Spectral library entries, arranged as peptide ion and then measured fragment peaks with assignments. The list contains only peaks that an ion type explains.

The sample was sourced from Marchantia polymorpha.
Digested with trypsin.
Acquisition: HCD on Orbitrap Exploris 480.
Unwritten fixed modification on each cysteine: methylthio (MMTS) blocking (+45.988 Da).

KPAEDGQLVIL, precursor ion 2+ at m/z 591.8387
132.102	13	y1+
185.164	13	internal-LV-CO
213.159	7	internal-LV
245.185	49	y2+
363.673	13	b7++
411.702	4	b8-NH3++
413.166	5	internal-PAED
426.233	5	b4+
541.261	6	b5+
598.247	9	internal-PAEDGQ
708.332	5	b7-H2O+
726.340	67	b7+
811.429	7	a8+
822.404	6	b8-NH3+
839.424	100	b8+
910.499	5	a9+
938.491	85	b9+
Confidence: 99%